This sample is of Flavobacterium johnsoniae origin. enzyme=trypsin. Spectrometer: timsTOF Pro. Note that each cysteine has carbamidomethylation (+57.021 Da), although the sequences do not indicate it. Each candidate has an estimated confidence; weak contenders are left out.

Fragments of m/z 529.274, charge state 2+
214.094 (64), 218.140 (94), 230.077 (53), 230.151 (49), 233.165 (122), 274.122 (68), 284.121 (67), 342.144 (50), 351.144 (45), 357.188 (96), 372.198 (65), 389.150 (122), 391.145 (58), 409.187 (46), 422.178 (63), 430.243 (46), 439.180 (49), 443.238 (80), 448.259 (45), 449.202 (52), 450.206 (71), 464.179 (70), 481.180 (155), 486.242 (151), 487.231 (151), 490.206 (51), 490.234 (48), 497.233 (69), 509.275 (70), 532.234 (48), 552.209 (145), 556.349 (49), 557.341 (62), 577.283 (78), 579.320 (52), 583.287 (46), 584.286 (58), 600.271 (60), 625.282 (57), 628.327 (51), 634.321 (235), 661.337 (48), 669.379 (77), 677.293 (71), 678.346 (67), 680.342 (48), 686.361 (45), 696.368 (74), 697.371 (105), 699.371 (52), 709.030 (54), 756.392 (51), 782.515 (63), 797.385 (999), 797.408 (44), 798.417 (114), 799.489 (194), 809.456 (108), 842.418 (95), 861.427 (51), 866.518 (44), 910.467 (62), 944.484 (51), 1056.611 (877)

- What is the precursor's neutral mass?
  The calculation (m/z − 1.00728) × 2 returns 1056.533 Da.

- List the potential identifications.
  FIYDAMAVK
How sure: almost certain
Next best: n/a

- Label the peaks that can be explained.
  y_4 = 448.259, y_6 +DA = 634.321, y_7 +Y = 797.385, y_8 +I = 910.467, a_2 = 233.165, int(AMA) = 274.122, int(DAMA) = 389.150

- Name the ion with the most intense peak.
  mz=797.385; ion=y_7; description=the last 7 residues (YDAMAVK), charge 1+

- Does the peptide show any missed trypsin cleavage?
  No, none.